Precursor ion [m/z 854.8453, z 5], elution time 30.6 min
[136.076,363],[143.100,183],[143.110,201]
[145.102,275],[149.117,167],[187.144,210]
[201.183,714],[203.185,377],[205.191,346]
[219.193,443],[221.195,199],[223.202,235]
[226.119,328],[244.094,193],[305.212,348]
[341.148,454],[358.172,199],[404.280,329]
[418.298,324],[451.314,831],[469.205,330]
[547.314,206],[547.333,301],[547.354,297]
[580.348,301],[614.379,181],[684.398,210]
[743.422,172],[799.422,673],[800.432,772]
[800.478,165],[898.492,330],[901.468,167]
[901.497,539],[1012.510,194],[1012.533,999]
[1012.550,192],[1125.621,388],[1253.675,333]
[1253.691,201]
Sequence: (+304.21)-LEHDVNIQFPDK(+304.21)DDGNQPQDQITITGYEK(+304.21) - fairly high, 90%
Modifications: an iTRAQ 8-plex tag on the N-terminus, an iTRAQ 8-plex tag on K12 and an iTRAQ 8-plex tag on K29
Calculated mass: 4269.1958 Da
Precursor error: -1.3 ppm
Bond coverage: 12 of 28
Protein match: Vigilin (HDLBP, A0ABI7XHM9)
Position in protein: 1080-1108
Protein's organism: Felis catus
Order not shown by the fragments: F9-I24, Y27-E28
Peak assignments: 1012.533 b6, 451.314 y1, 800.432 y4, 799.422 b4, 901.497 y5, 1125.621 b7, 136.076 Imm-Y, 305.212 intact tag, 1253.675 b8, 898.492 b5, 469.205 int QPQD, 226.119 int QP, 418.298 b1, 547.333 b2, 684.398 b3, 244.094 int QD, 743.422 y3

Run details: The sample comes from Felis catus. Sample conditions: time: 7 days post-infection. Digestion was done with trypsin. The peptides were measured on TripleTOF 5600.